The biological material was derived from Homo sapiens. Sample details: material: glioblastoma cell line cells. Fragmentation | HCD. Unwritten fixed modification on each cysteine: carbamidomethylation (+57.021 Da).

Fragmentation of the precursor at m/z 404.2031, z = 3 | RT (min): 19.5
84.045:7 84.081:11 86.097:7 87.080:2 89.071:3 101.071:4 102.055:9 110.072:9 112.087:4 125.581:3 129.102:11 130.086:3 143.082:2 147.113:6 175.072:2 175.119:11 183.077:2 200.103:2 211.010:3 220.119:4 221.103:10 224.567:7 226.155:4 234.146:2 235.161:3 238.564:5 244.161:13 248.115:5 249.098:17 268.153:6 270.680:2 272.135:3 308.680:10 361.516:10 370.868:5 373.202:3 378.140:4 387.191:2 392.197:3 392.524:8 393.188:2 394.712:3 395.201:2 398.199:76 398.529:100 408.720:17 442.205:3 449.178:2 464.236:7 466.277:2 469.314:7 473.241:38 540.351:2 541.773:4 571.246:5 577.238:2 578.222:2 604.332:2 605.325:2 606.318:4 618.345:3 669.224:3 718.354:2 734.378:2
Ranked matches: {"QHEAEEGVRR": "firm"}
PTMs: none
Calculated monoisotopic mass: 1209.5850 Da
Error: +2.0 ppm
Share of listed intensity explained: 69%
Cleavages seen: 7 of 9
From protein: Plectin (PLEC, Q15149)
Position in protein: 2696-2705
Taxon: Homo sapiens
Observed mass: 1209.587 Da
Residues whose order the peaks leave open: G7-R9
Peak assignments: 84.045 [E-18 immonium], 101.071 [a1], 102.055 [E immonium], 110.072 [H immonium], 112.087 [R-17 immonium], 175.119 [y1], 244.161 [y4^2+], 248.115 [b2-18], 249.098 [b2-17], 308.680 [y5^2+], 361.516 [y9^3+], 373.202 [y6^2+], 378.140 [b3-17], 398.199 [parent-18^3+], 398.529 [parent-17^3+], 408.720 [y7^2+], 449.178 [b4-17], 464.236 [y8-18^2+], 473.241 [y8^2+], 541.773 [y9^2+], 577.238 [b5-18], 578.222 [b5-17]